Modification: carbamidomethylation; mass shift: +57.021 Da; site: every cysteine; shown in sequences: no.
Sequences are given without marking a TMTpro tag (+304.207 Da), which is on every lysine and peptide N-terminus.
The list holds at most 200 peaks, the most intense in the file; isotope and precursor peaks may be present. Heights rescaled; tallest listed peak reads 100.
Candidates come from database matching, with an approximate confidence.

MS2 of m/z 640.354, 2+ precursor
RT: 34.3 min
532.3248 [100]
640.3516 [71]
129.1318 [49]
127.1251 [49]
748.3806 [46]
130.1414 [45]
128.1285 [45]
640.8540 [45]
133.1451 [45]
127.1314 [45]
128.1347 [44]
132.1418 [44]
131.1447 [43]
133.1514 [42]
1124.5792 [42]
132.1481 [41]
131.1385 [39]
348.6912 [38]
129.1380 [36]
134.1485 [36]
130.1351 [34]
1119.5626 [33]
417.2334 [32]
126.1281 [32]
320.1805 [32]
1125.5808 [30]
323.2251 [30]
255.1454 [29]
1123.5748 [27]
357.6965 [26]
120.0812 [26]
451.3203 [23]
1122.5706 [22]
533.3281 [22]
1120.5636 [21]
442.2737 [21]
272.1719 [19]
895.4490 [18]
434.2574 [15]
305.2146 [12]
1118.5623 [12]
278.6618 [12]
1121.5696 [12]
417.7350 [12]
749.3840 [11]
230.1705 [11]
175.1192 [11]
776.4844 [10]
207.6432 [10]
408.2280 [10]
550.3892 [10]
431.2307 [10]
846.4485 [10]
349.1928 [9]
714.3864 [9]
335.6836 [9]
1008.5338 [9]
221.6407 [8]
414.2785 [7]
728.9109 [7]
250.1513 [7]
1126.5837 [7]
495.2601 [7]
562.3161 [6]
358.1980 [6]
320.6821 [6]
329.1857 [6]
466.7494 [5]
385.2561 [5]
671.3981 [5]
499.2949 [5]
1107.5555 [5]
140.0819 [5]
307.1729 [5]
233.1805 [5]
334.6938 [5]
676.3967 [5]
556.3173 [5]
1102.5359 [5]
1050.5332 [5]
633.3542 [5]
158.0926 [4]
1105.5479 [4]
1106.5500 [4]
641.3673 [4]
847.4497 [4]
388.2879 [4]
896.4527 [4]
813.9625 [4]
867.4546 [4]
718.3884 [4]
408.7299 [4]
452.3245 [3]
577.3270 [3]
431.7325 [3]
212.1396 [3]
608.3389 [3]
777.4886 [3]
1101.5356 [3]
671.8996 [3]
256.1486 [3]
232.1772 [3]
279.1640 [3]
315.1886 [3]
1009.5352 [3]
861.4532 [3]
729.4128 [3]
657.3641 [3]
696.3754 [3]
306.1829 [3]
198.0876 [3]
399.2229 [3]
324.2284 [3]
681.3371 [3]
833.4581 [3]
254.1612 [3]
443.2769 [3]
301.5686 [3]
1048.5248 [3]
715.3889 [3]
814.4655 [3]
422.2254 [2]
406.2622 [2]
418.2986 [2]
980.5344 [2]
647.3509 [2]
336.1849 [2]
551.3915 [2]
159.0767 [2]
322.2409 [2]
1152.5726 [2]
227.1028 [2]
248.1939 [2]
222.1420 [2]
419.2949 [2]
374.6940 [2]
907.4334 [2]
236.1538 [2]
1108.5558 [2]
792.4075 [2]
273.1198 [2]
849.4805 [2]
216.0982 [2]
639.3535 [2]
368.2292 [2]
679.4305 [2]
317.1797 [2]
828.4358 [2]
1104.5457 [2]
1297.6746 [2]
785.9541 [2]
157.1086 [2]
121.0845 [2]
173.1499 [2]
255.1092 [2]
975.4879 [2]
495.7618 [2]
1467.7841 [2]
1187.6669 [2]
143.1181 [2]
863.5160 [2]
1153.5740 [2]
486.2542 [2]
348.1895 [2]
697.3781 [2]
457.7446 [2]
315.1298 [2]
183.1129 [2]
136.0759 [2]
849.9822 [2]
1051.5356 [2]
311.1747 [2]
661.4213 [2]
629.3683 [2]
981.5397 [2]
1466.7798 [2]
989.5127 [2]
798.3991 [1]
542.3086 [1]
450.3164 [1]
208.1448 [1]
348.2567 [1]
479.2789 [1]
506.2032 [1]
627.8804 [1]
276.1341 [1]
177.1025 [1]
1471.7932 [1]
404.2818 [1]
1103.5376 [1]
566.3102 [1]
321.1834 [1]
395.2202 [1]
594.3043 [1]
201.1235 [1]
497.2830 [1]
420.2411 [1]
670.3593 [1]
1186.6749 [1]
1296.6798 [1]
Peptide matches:
- EQADFLPR - 99%
Mods: only the fixed ones | Molecular formula: C51[13C]7H91N13[15N]2O17 | Calculated mass: 1278.6893 Da | Matched intensity: 58% | Cleavages seen: 7 of 7 | Order not fixed by the main ion series: none
Fragment assignments: 120.0812 [imm. F]; 121.0845 [imm. F M+1]; 126.1281 [reporter]; 127.1251 [reporter]; 127.1314 [reporter]; 128.1285 [reporter]; 128.1347 [reporter]; 129.1318 [reporter]; 129.1380 [reporter]; 130.1351 [reporter]; 130.1414 [reporter]; 131.1385 [reporter]; 131.1447 [reporter]; 132.1418 [reporter]; 132.1481 [reporter]; 133.1451 [reporter]; 133.1514 [reporter]; 134.1485 [reporter]; 157.1086 [y1-H2O]; 158.0926 [y1-NH3]; 175.1192 [y1]; 254.1612 [y2-H2O]; 255.1454 [y2-NH3]; 256.1486 [y2-NH3 M+1]; 272.1719 [y2]; 305.2146 [intact tag]; 315.1298 [int. QAD]; 368.2292 [y3-NH3]; 385.2561 [y3]; 406.2622 [a1]; 434.2574 [b1]; 532.3248 [y4]; 533.3281 [y4 M+1]; 562.3161 [b2]; 633.3542 [b3]; 640.3516 [parent++]; 640.8540 [parent++ M+1]; 647.3509 [y5]; 718.3884 [y6]; 748.3806 [b4]; 749.3840 [b4 M+1]; 828.4358 [y7-H2O]; 846.4485 [y7]; 847.4497 [y7 M+1]; 867.4546 [a5]; 895.4490 [b5]; 896.4527 [b5 M+1]; 980.5344 [a6]; 981.5397 [a6 M+1]; 1008.5338 [b6]; 1009.5352 [b6 M+1]

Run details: The sample comes from Rattus norvegicus. Conditions of this sample: material: whole brain. Protein digestion was performed with trypsin. Fragmentation was carried out by HCD, with Orbitrap Fusion as the instrument.